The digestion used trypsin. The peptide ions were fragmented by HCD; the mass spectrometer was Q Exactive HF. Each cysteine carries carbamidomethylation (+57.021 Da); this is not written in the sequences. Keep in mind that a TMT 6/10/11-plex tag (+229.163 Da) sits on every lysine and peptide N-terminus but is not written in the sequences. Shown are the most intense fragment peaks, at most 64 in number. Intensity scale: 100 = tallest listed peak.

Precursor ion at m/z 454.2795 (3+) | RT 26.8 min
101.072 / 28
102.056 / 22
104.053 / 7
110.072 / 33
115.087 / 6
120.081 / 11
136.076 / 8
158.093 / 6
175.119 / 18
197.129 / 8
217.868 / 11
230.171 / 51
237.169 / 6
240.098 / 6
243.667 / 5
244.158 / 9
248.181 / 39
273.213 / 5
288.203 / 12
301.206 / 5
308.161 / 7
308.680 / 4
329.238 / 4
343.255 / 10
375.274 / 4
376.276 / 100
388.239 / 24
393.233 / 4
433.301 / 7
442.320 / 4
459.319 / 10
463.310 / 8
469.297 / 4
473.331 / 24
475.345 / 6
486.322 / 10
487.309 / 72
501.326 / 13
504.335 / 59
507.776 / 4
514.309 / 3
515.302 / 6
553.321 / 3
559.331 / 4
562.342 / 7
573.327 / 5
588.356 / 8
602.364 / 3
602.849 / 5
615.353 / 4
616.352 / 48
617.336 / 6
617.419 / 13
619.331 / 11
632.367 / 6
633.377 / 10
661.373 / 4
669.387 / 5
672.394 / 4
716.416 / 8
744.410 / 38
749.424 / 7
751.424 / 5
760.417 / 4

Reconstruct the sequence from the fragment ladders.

Precursor record: m/z 454.2795 | charge 3+ | neutral mass 1359.817 Da.

y ladder, read from the C-terminal end, beginning with water plus a proton (19.018):
y1 376.276: +357.258 = K(+229.16)
y2 504.335: +128.059 = Q
y3 617.419: +113.084 = L/I
Remainder from the last y ion to MH+: 743.40 = a gap of unknown composition

The b series is read from the N-terminus and starts from a proton (1.007):
b1 301.206: +300.199 = A with the terminal +229.16
b2 388.239: +87.033 = S
b3 487.309: +99.070 = V
b4 616.352: +129.043 = E
b5 744.410: +128.058 = Q
Remainder from the last b ion to MH+ minus water: 598.40 = a gap of unknown composition

Assigned peptide ASVEQLQK, theoretical mass 1359.813 Da. These steps cannot tell L from I.

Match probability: 0.99
Assigned peaks: 376.28 [y1] | 504.34 [y2] | 617.42 [y3] | 301.21 [b1] | 388.24 [b2] | 487.31 [b3] | 616.35 [b4] | 744.41 [b5] | 486.32 [y2-H2O] | 244.16 [y2-NH3^2] | 469.30 [b3-H2O] | 273.21 [a1] | 459.32 [a3] | 588.36 [a4] | 716.42 [a5] | 101.07 [Imm-Q] | 102.06 [Imm-E] | 230.17 [tag ion]